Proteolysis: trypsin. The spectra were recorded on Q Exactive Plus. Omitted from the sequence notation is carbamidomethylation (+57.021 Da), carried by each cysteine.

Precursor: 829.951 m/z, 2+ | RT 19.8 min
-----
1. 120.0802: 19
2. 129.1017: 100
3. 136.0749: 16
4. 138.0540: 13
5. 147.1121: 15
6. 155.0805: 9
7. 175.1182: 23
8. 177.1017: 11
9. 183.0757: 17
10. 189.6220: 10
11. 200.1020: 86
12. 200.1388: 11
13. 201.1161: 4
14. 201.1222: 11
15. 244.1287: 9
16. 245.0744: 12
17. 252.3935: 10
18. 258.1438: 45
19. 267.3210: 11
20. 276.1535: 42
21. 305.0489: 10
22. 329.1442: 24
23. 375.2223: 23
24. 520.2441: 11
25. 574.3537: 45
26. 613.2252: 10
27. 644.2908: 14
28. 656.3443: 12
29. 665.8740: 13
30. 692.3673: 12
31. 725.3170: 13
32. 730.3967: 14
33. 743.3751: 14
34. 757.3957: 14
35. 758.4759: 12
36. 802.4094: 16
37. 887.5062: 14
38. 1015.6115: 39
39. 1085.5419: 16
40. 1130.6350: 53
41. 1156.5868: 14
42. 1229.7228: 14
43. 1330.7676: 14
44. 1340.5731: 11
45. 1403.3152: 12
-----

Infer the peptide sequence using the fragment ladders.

The precursor at m/z 829.951 with charge 2+ has a neutral mass of 1657.887 Da.

y series read C-terminus first; origin at water plus a proton (19.018):
y1 147.1121: +128.0943 = K
y2 276.1535: +129.0414 = E
y3 375.2223: +99.0688 = V
y5 574.3537: +199.1314 = a gap that could be A + K
y7 758.4759: +184.1222 = a gap that could be A + L/I
y8 887.5062: +129.0303 = E
y9 1015.6115: +128.1053 = K
y10 1130.6350: +115.0235 = D
y11 1229.7228: +99.0878 = V
y12 1330.7676: +101.0448 = T
The whole peptide (MH+) lies 328.13 above the last y ion, matching a gap, left open

b ions: N-terminus first, starting mass one proton (1.007):
b2 200.1020: +199.0947 = a gap that could be A + Q
b3 329.1442: +129.0422 = E
b 644.2908: +315.1466 = a gap, left open
b 1085.5419: +441.2511 = a gap, left open
b 1156.5868: +71.0449 = A

The complement of y 375.2223 lies 128.09 from b 1156.5868: K

What the steps support is <199.0947>ETVDKE<184.1222>AKVEK; they leave the rest open.

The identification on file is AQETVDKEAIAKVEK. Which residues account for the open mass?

AQ accounts for the 199.0947 gap (calc. 199.096).
AI accounts for the 184.1222 gap (calc. 184.121).
Its calculated mass is 1657.889 Da, and the precursor gives 1657.887.

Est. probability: 99%
What each peak is: 129.10 = y1-H2O; 147.11 = y1; 183.08 = b2-NH3; 200.10 = b2; 200.14 = AK internal; 201.12 = TV internal; 244.13 = DK internal; 258.14 = y2-H2O; 276.15 = y2; 329.14 = b3; 375.22 = y3; 574.35 = y5; 644.29 = b6; 665.87 = y12^2; 692.37 = b13^2; 730.40 = y13^2; 758.48 = y7; 887.51 = y8; 1015.61 = y9; 1085.54 = b10; 1130.64 = y10; 1156.59 = b11; 1229.72 = y11; 1330.77 = y12